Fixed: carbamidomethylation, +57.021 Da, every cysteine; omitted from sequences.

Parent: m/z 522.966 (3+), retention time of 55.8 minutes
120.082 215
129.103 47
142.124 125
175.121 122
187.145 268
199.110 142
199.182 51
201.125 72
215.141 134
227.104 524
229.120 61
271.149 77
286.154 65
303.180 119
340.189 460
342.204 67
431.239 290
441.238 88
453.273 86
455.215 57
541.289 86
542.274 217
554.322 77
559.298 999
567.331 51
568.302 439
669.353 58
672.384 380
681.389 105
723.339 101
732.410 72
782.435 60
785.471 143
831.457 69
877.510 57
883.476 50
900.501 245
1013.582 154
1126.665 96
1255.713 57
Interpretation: ITPEIIDLIQQQR
Estimated confidence: near certain, 99%
Other candidates: none
Chemical formula: C69H119N19O22 | Share of listed intensity explained: 86% | Protein's organism: Trichoplusia ni
Peak labels: 175.121 = y1; 187.145 = a2; 199.110 = int(TP); 201.125 = int(ID-CO); 215.141 = b2; 227.104 = int(PE); 229.120 = int(ID); 286.154 = y2-NH3; 303.180 = y2; 340.189 = int(PEI); 342.204 = int(IID); 431.239 = y3; 441.238 = b4; 453.273 = int(PEII); 541.289 = y4-H2O; 542.274 = y4-NH3; 554.322 = b5; 559.298 = y4; 568.302 = int(PEIID); 672.384 = y5; 681.389 = int(PEIIDL); 782.435 = b7; 785.471 = y6; 877.510 = b8-H2O; 883.476 = y7-NH3; 900.501 = y7; 1013.582 = y8; 1126.665 = y9; 1255.713 = y10

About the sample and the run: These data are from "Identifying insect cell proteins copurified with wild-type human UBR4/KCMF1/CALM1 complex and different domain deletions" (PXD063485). The specimen is from Trichoplusia ni. Digestion was done with trypsin. Note that the data were acquired on Orbitrap Exploris 480 with HCD fragmentation.